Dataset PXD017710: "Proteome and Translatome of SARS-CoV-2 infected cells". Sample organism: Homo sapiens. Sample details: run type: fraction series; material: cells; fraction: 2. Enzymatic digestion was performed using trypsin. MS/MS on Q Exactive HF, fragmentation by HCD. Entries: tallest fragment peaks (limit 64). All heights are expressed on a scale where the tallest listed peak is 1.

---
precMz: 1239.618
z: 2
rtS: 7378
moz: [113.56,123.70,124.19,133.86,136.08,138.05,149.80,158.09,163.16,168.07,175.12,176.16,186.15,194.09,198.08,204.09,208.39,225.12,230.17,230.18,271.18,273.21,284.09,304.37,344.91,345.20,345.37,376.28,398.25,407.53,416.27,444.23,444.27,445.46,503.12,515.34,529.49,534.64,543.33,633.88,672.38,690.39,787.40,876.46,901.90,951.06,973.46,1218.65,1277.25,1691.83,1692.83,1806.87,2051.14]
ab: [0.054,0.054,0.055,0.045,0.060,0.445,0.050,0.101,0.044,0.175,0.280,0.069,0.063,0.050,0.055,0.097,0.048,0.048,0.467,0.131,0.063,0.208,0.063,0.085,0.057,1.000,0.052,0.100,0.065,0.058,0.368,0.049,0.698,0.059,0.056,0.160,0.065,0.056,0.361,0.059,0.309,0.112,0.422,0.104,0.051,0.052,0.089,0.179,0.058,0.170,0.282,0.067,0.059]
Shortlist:
1. (+229.16)-DVVEN(+0.98)GETADQTLSLMEQLR [probable, 90%]
Modified residues: a TMT 6/10/11-plex tag on the N-terminus and deamidation on N5
Theoretical neutral mass: 2477.2158 Da
Share of listed intensity explained: 65%
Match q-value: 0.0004
Protein: Glutamine--tRNA ligase (QARS1, P47897)
Position in protein: 206-225
Observed mass: 2477.221 Da
What each peak is: y1-NH3 (158.09); y1 (175.12); cleaved tag (230.17); y2-NH3 (271.18); b1 (345.20); y3-H2O (398.25); a2 (416.27); b2 (444.27); a3 (515.34); b3 (543.33); b4 (672.38); b5 (787.40); y7 (876.46); b7 (973.46); y10 (1218.65); y15 (1691.83); y15 iso1 (1692.83); y16 (1806.87)